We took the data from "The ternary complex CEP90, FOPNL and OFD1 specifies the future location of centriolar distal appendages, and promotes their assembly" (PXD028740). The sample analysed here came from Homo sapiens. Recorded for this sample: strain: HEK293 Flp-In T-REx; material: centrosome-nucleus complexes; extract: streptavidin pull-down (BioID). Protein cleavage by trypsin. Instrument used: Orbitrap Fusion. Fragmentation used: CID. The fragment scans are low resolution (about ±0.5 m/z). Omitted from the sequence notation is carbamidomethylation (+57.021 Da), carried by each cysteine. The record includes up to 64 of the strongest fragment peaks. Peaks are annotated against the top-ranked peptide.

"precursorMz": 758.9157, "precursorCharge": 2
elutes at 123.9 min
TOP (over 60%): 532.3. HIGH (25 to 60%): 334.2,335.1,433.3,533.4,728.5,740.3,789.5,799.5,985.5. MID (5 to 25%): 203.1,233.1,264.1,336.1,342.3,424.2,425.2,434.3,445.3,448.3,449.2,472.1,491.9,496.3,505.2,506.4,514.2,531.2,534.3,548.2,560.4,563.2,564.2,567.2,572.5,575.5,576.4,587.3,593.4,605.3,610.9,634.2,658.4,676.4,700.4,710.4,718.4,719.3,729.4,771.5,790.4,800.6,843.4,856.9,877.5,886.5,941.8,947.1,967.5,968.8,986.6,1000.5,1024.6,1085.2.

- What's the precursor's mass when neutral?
  1515.817 Da, from (m/z − 1.00728) × 2.

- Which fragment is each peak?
  233.1 y2+, 334.2 y3+, 532.3 y5+, 728.5 y7+, 799.5 y8+, 342.3 b3+, 576.4 b5+, 718.4 b7+, 789.5 b8+, 886.5 b9+, 985.5 b10+, 710.4 y7-H2O+, 700.4 b7-H2O+, 967.5 b10-H2O+, 548.2 a5+, 790.4 b8+ M+1, 800.6 y8+ M+1, 986.6 b10+ M+1

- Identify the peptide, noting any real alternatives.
  * ILDSFAAAPVPTTTL, 99%

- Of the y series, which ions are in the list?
  y2, y3, y5, y7 and y8.